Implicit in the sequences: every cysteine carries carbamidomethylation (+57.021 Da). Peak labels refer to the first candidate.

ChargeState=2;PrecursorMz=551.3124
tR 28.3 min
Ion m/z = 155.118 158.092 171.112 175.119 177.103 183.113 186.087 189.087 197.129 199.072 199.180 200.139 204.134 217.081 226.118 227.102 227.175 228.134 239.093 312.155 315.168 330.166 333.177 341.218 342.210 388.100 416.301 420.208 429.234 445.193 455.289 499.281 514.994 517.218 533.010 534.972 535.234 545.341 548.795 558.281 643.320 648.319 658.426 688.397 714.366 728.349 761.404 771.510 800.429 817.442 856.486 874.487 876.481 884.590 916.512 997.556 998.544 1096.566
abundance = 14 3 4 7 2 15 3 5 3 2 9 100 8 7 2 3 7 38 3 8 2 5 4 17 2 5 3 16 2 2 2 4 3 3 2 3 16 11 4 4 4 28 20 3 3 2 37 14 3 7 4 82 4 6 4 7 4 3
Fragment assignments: 204.13 is y2 +GK | 333.18 is y3 +E | 420.21 is y4 +S | 535.23 is y5 +D | 648.32 is y6 +L | 761.40 is y7 +L | 874.49 is y8 +L | 228.13 is b2 +NI | 341.22 is b3 +L | 315.17 is y3-H2O | 429.23 is y8-NH3(2+) | 200.14 is a2 | 189.09 is internal-SE-CO | 199.07 is internal-SE-H2O | 199.18 is internal-IL-CO | 217.08 is internal-SE | 227.18 is internal-IL | 445.19 is internal-LDSE | 455.29 is internal-LLLD
What it could be:
1) NILLLDSEGK (99%)
Modifications: none | Precursor error: +2.3 ppm | Share of listed intensity explained: 66% | Backbone bonds with an ion: 7 of 9 | Measured neutral mass: 1100.610 Da

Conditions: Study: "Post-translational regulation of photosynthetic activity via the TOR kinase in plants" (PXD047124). Species of origin: Nicotiana benthamiana. Conditions of this sample: material: leaf; treatment: biotin labelling; extract: streptavidin enrichment of biotinylated proteins. The digest was prepared with trypsin. Instrument: Q Exactive, HCD.